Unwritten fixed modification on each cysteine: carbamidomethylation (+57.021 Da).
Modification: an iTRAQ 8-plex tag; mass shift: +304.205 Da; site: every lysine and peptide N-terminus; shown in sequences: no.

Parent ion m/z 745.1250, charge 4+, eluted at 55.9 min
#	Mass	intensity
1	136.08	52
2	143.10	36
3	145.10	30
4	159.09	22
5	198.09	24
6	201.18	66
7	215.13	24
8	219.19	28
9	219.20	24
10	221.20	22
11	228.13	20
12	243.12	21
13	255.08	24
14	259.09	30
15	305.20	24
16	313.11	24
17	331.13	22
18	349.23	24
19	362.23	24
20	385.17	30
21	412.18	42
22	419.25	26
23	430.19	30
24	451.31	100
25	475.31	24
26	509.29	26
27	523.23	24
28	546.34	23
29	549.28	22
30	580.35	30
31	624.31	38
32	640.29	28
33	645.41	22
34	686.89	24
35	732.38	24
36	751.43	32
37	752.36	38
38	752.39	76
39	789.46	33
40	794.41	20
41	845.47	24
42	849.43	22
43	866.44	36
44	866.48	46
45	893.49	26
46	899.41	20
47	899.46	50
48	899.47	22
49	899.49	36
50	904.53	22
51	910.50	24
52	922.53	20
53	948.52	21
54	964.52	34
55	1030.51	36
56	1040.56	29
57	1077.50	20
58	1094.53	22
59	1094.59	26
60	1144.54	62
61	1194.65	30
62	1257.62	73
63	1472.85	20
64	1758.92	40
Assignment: GFDQFMNLVVDNTVEVNGNEK (0.99)
Modified residues: only the fixed ones
Mass error: -13.5 ppm
Explained intensity: 26%
Bond coverage: 10 of 20
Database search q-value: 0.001
Precursor neutral mass: 2976.471 Da
Stretches of unproven order: F2-Q4, V9-E15, V16-N17, G18-N19
Fragment assignments:
ion	m/z
b(1)+	362.23
y(1)+	451.31
y(2)+	580.35
y(4)+	751.43
b(4)+	752.39
b(5)+	899.46
y(6)+	964.52
b(6)+	1030.51
b(7)+	1144.54
b(8)+	1257.62

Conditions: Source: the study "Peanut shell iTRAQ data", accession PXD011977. Biological source: Arachis hypogaea. Recorded for this sample: run type: fraction series; material: shell; extract: high-pH reversed-phase peptide fraction; itraq channels: mixed treatment conditions. The enzyme used for digestion was trypsin. What were the spectra measured on? TripleTOF 5600.